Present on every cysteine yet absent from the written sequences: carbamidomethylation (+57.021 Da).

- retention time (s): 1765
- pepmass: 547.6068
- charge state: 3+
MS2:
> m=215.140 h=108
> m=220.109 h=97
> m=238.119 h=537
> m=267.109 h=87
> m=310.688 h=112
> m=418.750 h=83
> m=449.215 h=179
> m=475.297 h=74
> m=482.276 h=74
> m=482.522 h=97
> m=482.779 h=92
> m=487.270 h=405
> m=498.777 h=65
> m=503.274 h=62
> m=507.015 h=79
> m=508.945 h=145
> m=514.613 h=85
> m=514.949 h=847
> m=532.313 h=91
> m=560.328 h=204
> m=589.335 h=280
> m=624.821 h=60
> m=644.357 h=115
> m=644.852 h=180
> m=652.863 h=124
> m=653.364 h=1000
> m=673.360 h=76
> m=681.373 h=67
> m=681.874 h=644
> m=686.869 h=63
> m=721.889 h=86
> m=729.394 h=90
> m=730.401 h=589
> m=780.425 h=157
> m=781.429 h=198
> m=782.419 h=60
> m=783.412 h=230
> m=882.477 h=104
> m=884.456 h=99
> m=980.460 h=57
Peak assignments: 560.328 y5 | 418.750 y7(2+) +NR(+6) | 532.313 y9(2+) +NL | 589.335 y10(2+) +N | 653.364 y11(2+) +Q | 681.874 y12(2+) +G | 730.401 y13(2+) +P | 487.270 y13(3+) | 644.852 y11-17(2+) | 673.360 y12-17(2+) | 721.889 y13-17(2+) | 238.119 b3-98 | 514.949 precursor-98(3+)
Peptide call: T(ph)PGQNNLNR(+6)PGPQR(+6)
Est. probability: 0.99
Lower-ranked matches: none found
PTMs: phosphorylation on T1, a heavy SILAC label on R9 and a heavy SILAC label on R14; Molecular formula: C51[13C]12H106N25O24P; Precursor error: +0.2 ppm; Explained intensity: 64%; Bonds covered: 7 of 13; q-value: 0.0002; Measured neutral mass: 1639.799 Da; Order not fixed by the main ion series: N6-L7, N8-R9, P10-R14

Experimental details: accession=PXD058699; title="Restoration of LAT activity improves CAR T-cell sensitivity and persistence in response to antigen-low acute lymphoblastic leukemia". In terms of species, the sample is from Homo sapiens. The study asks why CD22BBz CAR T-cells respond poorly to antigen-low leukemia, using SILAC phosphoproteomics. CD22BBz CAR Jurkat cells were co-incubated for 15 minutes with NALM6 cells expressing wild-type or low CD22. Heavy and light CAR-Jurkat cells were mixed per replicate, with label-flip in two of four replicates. The sample: strain: Jurkat (CD22BBz CAR clone) co-incubated with NALM6; material: cells; time: 15 min co-incubation; extract: phosphopeptides (TiO2 and Fe-NTA enrichment); fraction: high pH fraction 11. The proteins underwent trypsin digestion. MS/MS on Q Exactive HF-X, fragmentation by HCD.